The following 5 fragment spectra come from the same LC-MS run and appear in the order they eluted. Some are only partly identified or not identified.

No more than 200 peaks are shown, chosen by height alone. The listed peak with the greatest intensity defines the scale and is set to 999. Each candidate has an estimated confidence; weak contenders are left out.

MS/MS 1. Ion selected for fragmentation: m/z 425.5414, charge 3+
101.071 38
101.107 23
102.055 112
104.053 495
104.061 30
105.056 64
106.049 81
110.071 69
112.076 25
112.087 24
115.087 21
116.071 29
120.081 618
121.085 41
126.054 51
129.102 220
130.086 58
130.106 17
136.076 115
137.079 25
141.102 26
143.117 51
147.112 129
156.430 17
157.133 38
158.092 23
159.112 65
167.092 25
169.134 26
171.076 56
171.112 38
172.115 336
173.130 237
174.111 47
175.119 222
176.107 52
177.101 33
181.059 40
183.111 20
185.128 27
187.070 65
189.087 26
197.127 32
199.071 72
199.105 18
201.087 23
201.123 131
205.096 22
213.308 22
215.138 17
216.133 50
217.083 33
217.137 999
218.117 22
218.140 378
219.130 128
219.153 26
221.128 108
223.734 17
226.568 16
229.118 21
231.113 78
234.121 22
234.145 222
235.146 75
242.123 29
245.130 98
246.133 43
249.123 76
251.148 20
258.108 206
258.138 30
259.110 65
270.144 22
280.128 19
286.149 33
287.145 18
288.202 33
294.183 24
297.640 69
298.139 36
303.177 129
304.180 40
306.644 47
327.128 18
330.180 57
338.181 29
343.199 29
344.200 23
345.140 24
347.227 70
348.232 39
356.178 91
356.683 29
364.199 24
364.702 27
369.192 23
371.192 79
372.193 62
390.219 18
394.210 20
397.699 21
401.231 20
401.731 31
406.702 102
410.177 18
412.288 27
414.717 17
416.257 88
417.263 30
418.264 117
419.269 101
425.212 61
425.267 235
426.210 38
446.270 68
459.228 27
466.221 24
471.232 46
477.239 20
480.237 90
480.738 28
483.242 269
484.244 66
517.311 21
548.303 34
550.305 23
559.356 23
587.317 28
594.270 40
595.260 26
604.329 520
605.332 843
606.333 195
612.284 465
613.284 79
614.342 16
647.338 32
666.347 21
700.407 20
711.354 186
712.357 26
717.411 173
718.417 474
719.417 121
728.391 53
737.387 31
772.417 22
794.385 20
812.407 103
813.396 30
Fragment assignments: y(1) +R at 175.119; y(2) +H[Carbamidomethyl] at 369.192; y(4) +GG at 483.242; y(4)^2 at 242.123; y(5) +E at 612.284; y(5)^2 at 306.644; y(6) +V at 711.354; y(6)^2 at 356.178; y(7) +T at 812.407; y(7)^2 at 406.702; y(8)^2 +F at 480.237; b(2) +ES at 217.083; y(1)-NH3 at 158.092; y(4)-NH3 at 466.221; y(5)-H2O at 594.270; y(5)-NH3 at 595.260; y(5)-H2O^2 at 297.640; y(7)-H2O at 794.385; y(7)-H2O^2 at 397.699; y(8)-H2O^2 at 471.232; b(2)-H2O at 199.071; a(1) at 102.055; a(2) at 189.087; imm H at 110.071; imm R-NH3 at 112.087; imm F at 120.081; imm F+i at 121.085; y(5)-H2O^2+i at 298.139; y(6)^2+i at 356.683; y(8)^2+i at 480.738; y(4)+i at 484.244; y(5)+i at 613.284; y(6)+i at 712.357
Top candidate: ESVFTVEGGH[Carbamidomethyl]R
How sure: moderate, 70%

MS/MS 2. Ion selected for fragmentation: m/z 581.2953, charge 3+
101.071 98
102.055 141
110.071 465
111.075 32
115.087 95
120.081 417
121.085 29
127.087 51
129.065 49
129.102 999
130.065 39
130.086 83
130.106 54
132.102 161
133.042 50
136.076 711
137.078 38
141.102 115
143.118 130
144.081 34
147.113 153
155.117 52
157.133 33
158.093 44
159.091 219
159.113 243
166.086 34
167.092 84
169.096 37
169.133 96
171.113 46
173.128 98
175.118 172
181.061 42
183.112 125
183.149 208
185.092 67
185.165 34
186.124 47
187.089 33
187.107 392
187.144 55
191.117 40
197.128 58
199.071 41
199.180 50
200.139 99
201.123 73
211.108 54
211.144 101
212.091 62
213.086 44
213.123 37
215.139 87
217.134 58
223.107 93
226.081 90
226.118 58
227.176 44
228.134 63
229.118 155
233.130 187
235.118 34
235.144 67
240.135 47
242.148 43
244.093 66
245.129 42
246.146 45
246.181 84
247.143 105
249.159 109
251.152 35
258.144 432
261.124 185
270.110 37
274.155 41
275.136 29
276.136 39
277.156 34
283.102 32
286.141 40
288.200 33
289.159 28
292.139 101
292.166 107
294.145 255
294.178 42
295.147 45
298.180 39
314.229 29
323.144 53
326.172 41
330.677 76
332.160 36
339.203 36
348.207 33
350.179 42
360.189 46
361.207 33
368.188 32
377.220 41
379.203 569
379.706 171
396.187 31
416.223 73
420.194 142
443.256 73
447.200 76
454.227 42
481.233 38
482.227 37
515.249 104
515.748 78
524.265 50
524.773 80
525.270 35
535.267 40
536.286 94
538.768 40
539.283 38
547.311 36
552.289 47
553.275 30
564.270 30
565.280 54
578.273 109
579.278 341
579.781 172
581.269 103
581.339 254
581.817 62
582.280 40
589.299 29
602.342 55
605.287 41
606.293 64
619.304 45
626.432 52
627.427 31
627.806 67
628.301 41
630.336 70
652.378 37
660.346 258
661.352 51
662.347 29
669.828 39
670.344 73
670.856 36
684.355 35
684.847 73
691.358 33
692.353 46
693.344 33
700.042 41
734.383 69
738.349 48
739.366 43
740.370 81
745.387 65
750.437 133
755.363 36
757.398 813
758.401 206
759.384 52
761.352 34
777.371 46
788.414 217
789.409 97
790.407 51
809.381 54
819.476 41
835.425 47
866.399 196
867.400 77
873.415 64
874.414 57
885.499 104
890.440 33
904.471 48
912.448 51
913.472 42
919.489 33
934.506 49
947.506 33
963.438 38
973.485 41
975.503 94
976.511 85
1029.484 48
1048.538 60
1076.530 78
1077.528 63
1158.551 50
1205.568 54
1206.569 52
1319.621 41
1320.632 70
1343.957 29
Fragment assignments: y(1) +L at 132.102; y(2) +N at 246.146; y(7)^2 at 454.227; b(2) +KY at 292.166; b(4) +PY at 552.289; b(5) +W at 738.349; b(6) +P at 835.425; b(7) +H[Carbamidomethyl] at 1029.484; b(7)^2 at 515.249; b(8)^2 +Q at 579.278; b(9)^2 +P at 627.806; b(10)^2 +I at 684.355; y(2)-H2O at 228.134; y(2)-NH3 at 229.118; y(7)-NH3 at 890.440; b(2)-H2O at 274.155; b(2)-NH3 at 275.136; b(9)-NH3^2 at 619.304; b(11)-NH3^2 at 740.370; imm Q at 101.071; imm E at 102.055; imm H at 110.071; imm Y at 136.076; imm W at 159.091; imm H+i at 111.075; imm Y+i at 137.078; b(7)^2+i at 515.748; b(8)^2+i at 579.781
Top candidate: KYPYWPH[Carbamidomethyl]QPIENL
How sure: moderate, 75%

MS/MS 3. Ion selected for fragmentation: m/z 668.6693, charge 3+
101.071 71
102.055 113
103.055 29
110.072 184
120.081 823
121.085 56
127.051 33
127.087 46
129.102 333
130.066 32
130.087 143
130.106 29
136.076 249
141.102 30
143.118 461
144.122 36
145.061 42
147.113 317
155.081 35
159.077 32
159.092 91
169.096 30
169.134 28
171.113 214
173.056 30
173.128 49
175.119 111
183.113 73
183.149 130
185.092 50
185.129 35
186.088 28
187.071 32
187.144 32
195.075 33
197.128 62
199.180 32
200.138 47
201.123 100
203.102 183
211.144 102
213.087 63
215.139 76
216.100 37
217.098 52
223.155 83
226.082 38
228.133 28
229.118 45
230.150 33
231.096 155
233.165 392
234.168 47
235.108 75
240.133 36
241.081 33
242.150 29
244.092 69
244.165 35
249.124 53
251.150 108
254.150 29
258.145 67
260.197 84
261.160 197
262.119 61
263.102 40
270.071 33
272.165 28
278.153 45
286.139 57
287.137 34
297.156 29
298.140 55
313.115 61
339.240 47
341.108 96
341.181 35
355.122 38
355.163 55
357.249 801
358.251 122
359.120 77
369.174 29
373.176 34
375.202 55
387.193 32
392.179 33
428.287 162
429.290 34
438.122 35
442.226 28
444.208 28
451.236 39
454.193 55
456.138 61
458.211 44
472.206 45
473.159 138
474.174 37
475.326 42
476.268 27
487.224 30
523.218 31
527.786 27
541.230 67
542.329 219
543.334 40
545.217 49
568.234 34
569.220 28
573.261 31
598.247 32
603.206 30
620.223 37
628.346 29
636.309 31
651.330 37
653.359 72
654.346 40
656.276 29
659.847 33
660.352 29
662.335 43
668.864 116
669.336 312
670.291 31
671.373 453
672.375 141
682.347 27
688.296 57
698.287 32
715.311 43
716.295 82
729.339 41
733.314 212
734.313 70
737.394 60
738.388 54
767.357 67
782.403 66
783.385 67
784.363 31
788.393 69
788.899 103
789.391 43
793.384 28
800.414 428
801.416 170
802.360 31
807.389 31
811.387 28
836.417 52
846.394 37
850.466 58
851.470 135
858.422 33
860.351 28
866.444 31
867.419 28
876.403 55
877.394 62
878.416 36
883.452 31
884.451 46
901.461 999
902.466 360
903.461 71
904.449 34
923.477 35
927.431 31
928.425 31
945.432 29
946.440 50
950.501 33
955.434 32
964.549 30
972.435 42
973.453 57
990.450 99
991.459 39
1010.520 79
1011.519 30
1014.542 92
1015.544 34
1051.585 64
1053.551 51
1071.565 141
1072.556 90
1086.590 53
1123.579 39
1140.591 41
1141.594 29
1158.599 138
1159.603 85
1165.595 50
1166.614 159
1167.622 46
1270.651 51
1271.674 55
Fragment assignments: y(1) +K at 147.113; y(2) +L at 260.197; y(3) +P at 357.249; y(4) +A at 428.287; y(5) +N at 542.329; y(6) +E at 671.373; y(7) +E at 800.414; y(8) +T at 901.461; y(8)^2 at 451.236; y(9) +I at 1014.542; y(10) +G at 1071.565; y(11) +S at 1158.599; y(12) +L at 1271.674; b(2) +IF at 261.160; b(3) +N at 375.202; b(7) at 733.314; b(8) +L at 846.394; b(10) +SG at 990.450; y(1)-H2O at 129.102; y(1)-NH3 at 130.087; y(3)-H2O at 339.240; y(6)-H2O at 653.359; y(6)-NH3 at 654.346; y(7)-H2O at 782.403; y(7)-NH3 at 783.385; y(8)-H2O at 883.452; y(8)-H2O^2 at 442.226; y(10)-H2O at 1053.551; y(11)-H2O at 1140.591; b(7)-H2O at 715.311; b(7)-NH3 at 716.295; b(10)-H2O at 972.435; a(2) at 233.165; int. SG-H2O at 127.051; int. AP-CO at 141.102; int. GI-CO at 143.118; int. SG at 145.061; int. AD-CO at 159.077; int. AP at 169.096; int. GI at 171.113; int. S[Formyl]G at 173.056; int. LS-CO at 173.128; int. LS-H2O at 183.113; int. PL-CO at 183.149; int. NA at 186.088; int. AD at 187.071; int. IT-CO at 187.144; int. IT-H2O at 197.128; int. LS at 201.123; int. TE-CO at 203.102; int. PL at 211.144; int. TE-H2O at 213.087; int. IT at 215.139; int. EN-CO at 216.100; int. EN-H2O at 226.082; int. DL at 229.118; int. TE at 231.096; int. LSG-H2O at 240.133; int. EN at 244.092; int. LSG at 258.145; int. FN at 262.119; int. S[Formyl]GAD at 359.120; imm E at 102.055; imm F at 120.081; imm F+i at 121.085; y(1)-H2O+i at 130.106; int. GI-CO+i at 144.122; a(2)+i at 234.168; y(3)+i at 358.251; y(4)+i at 429.290; y(5)+i at 543.334; y(6)+i at 672.375; b(7)+i at 734.313; y(7)+i at 801.416; y(8)+i at 902.466; b(10)+i at 991.459; y(9)+i at 1015.544; y(11)-H2O+i at 1141.594; y(11)+i at 1159.603
Top candidate: IFNS[Formyl]GADLSGITEENAPLK
How sure: high, 85%
Precursor mass error: +0.7 ppm

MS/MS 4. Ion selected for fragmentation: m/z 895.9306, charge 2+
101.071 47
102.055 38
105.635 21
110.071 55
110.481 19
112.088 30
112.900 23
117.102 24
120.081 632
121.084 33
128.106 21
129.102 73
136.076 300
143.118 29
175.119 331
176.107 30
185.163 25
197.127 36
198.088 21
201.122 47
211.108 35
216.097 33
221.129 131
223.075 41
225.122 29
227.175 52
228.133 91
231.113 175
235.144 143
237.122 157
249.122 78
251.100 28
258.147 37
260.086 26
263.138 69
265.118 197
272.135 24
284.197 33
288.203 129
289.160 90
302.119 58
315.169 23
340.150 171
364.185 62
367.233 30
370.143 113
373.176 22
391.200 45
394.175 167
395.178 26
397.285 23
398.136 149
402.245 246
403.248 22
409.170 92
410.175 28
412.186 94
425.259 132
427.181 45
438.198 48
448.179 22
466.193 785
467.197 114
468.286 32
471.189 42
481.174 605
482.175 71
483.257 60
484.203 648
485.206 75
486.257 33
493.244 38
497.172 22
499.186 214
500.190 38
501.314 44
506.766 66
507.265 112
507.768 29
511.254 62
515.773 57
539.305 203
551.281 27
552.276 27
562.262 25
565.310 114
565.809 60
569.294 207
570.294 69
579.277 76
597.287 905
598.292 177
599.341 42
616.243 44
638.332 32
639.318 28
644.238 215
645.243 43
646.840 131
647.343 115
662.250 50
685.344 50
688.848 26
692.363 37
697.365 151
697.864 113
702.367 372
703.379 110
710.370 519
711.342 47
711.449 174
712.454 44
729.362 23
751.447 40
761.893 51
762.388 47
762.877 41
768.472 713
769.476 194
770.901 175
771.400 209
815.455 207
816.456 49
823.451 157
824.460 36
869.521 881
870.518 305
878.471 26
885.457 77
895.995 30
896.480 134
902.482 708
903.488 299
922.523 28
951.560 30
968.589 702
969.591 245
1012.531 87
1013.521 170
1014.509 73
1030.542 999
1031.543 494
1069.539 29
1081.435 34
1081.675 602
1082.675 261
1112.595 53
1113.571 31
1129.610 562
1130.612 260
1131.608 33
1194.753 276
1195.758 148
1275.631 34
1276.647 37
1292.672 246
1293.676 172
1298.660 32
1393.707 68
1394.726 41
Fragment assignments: y(1) +R at 175.119; y(2) +L at 288.203; y(3) +H at 425.259; y(4) +N at 539.305; y(5) +Y at 702.367; y(6) +L at 815.455; y(7) +S at 902.482; y(8) +Q at 1030.542; y(8)^2 at 515.773; y(9) +V at 1129.610; y(9)^2 at 565.310; y(10) +Y at 1292.672; y(10)^2 at 646.840; y(11) +T at 1393.707; y(11)^2 at 697.365; y(12)^2 +F at 770.901; b(3) +C[Trioxidation]VF at 398.136; b(4) +T at 499.186; b(5) +Y at 662.250; y(5)-NH3 at 685.344; y(7)-NH3 at 885.457; y(8)-H2O at 1012.531; y(8)-NH3 at 1013.521; y(8)-H2O^2 at 506.766; y(8)-NH3^2 at 507.265; y(9)-NH3 at 1112.595; y(10)-NH3^2 at 638.332; y(11)-NH3^2 at 688.848; y(12)-H2O^2 at 761.893; b(4)-H2O at 481.174; b(5)-H2O at 644.238; a(2) at 223.075; a(3) at 370.143; a(4) at 471.189; int. QS-H2O at 198.088; int. SL at 201.122; int. QS at 216.097; int. FT-CO at 221.129; int. VQ at 228.133; int. FT-H2O at 231.113; int. YV-CO at 235.144; int. TY-CO at 237.122; int. FT at 249.122; int. YV at 263.138; int. TY at 265.118; int. VQS at 315.169; int. TYV at 364.185; int. YVQ at 391.200; int. FTY-H2O at 394.175; int. FTY at 412.186; int. VFTY at 511.254; imm Q at 101.071; imm H at 110.071; imm R-NH3 at 112.088; imm F at 120.081; imm Y at 136.076; imm F+i at 121.084; int. FTY-H2O+i at 395.178; b(4)-H2O+i at 482.175; b(4)+i at 500.190; y(8)-NH3^2+i at 507.768; y(9)^2+i at 565.809; b(5)-H2O+i at 645.243; y(10)^2+i at 647.343; y(11)^2+i at 697.864; y(12)-H2O^2+i at 762.388; y(12)^2+i at 771.400; y(6)+i at 816.456; y(7)+i at 903.488; y(8)+i at 1031.543; y(9)+i at 1130.612; y(9)+2i at 1131.608; y(10)+i at 1293.676
Top candidate: C[Trioxidation]VFTYVQSLYNHLR
How sure: high, 85%
Precursor mass error: +0.5 ppm

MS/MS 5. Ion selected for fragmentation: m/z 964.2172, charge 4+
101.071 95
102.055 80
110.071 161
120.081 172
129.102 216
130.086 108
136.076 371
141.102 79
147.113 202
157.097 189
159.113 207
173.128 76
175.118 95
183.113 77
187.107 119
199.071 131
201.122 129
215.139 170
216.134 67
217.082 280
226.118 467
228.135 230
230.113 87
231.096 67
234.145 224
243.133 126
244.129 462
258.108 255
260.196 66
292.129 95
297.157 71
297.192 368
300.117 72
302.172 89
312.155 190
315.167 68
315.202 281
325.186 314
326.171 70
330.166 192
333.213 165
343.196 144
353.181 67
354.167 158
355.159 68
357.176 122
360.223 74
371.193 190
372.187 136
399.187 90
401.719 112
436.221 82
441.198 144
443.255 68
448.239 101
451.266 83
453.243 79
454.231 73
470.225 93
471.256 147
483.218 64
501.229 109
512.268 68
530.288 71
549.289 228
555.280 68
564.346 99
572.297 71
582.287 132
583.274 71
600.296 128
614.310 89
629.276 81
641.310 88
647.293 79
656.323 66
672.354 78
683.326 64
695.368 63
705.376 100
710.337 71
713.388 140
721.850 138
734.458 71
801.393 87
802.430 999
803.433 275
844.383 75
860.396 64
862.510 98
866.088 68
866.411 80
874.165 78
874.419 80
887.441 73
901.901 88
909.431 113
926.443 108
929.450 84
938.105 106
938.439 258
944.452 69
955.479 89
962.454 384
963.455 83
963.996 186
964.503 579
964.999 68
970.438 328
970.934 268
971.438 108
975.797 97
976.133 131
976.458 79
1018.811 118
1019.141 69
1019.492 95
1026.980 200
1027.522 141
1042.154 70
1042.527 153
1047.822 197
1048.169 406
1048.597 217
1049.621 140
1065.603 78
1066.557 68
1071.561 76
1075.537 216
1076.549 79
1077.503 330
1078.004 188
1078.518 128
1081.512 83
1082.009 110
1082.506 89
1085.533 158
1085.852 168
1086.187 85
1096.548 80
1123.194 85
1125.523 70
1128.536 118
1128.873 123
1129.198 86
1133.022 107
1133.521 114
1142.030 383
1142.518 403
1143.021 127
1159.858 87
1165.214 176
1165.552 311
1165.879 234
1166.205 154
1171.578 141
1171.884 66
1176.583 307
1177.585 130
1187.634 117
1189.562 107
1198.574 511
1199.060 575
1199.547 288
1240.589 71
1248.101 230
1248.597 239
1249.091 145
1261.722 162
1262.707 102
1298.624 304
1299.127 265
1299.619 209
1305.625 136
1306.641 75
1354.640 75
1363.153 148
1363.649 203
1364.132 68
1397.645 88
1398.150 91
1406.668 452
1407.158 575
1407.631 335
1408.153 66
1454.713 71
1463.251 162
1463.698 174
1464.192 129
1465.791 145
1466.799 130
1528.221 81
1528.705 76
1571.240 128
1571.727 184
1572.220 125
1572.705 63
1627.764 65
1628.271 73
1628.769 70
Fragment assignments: y(1) +K at 147.113; y(3)^2 +EP at 187.107; y(7) at 802.430; y(7)^2 at 401.719; b(4) at 371.193; y(1)-H2O at 129.102; y(1)-NH3 at 130.086; y(12)-NH3^2 at 710.337; y(16)-H2O^2 at 955.479; b(4)-H2O at 353.181; a(4) at 343.196; imm Q at 101.071; imm E at 102.055; imm H at 110.071; imm F at 120.081; imm Y at 136.076; y(7)+i at 803.433
Top candidate: GLAEAGFLNDAGFHSTALGPGYDRPFQFDSSVREPK
How sure: very low, 10%
Not ruled out: IYNASRPQDGHRMVQ[Deamidated]QFQFLGWPMYRDTPVSK (very low, 5%); IYNASRPQDGHRMVQQ[Deamidated]FQFLGWPMYRDTPVSK (very low, 5%); IYNASRPQDGHRMVQQFQ[Deamidated]FLGWPMYRDTPVSK (very low, 5%)

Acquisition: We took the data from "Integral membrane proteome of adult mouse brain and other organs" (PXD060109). Derived from Mus musculus. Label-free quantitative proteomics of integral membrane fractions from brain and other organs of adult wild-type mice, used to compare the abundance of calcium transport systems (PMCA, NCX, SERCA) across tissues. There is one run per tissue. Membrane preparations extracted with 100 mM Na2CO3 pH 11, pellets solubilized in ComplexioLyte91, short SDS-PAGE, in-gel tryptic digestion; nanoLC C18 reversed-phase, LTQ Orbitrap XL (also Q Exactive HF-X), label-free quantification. Sample details: genotype: wild type; material: bladder; extract: integral membrane fraction (carbonate-extracted); time: adult. Proteolysis was carried out with trypsin.